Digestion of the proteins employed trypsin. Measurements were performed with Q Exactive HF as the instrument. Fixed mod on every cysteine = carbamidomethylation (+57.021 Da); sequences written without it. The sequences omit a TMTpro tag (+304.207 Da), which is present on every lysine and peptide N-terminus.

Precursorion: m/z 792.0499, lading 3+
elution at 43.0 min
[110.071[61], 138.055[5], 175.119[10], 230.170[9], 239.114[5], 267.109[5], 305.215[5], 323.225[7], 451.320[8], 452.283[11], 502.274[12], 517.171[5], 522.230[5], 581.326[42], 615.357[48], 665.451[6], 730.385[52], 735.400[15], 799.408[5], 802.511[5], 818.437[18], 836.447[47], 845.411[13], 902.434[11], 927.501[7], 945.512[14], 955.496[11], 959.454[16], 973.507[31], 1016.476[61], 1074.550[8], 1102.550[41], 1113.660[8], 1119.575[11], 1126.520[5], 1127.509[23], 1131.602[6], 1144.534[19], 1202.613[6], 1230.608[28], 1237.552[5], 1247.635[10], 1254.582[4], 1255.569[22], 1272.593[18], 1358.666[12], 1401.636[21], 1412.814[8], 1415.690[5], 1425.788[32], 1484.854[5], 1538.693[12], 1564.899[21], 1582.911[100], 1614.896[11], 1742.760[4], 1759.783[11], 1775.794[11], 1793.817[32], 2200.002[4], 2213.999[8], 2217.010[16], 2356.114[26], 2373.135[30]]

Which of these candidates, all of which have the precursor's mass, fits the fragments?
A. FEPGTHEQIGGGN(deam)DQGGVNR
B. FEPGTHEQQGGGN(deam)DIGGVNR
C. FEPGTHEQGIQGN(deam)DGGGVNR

B

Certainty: 0.99
Fragment matches: {"y11": 1016.476, "imm H": 110.071, "y7": 730.385, "y6": 615.357, "b5": 836.447, "b2": 581.326, "b7": 1102.550, "y18": 1793.817, "b6": 973.507, "b8": 1230.608, "y12-NH3": 1127.509, "y13-NH3": 1255.569, "y14": 1401.636, "y12": 1144.534, "b5-H2O": 818.437, "y13": 1272.593, "y10": 959.454, "b4": 735.400, "a6": 945.512, "y8": 845.411, "y15": 1538.693, "b9": 1358.666, "y5": 502.274, "b14": 1759.783, "y18-H2O": 1775.794, "y9": 902.434, "b1": 452.283, "b6-H2O": 955.496, "y1": 175.119, "a7": 1074.550, "a8": 1202.613, "int HE": 267.109, "b10": 1415.690, "y12-H2O": 1126.520, "int PGTHE": 522.230, "int TH": 239.114, "whole tag": 305.215, "b14-NH3": 1742.760, "y13-H2O": 1254.582}